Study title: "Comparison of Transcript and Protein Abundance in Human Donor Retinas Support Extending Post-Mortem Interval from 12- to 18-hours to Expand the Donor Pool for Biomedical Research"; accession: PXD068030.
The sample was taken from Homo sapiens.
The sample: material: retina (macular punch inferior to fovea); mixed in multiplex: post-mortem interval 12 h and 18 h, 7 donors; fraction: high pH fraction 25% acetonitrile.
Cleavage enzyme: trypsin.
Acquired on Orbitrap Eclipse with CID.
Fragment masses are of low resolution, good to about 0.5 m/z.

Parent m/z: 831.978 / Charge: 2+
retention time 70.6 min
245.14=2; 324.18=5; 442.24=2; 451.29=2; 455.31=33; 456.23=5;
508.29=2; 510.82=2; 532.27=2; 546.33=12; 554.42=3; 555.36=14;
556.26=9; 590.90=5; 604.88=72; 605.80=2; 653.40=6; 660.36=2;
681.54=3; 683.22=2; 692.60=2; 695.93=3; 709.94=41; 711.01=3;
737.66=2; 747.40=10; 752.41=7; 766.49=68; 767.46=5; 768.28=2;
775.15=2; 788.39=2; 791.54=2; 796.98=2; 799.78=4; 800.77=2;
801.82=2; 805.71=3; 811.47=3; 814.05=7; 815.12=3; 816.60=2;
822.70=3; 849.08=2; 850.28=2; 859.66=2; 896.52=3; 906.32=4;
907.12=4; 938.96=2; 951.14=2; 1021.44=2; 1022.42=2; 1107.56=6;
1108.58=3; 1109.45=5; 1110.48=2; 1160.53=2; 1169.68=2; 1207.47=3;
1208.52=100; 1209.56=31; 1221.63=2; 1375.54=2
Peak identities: 245.14 is y2 +LL; 455.31 is y4 +PL; 554.42 is y5 +V; 896.52 is y9; 1107.56 is y12 +PGG; 442.24 is b1 +(+304.21)-H; 653.40 is b3 +NP; 1109.45 is b9; 555.36 is b9(2+); 1208.52 is b10 +V; 604.88 is b10(2+); 709.94 is b12(2+) +PL; 766.49 is b13(2+) +L; 546.33 is b9-18(2+); 456.23 is y4 13C; 1108.58 is y12 13C; 1110.48 is b9 13C; 1209.56 is b10 13C
Proposed peptide: (+304.21)-HNPGGPSSAVPLLL
Chance of being right: 0.99
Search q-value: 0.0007
Neutral mass: 1661.941 Da
Residues whose order the peaks leave open: P6-A9, P11-L12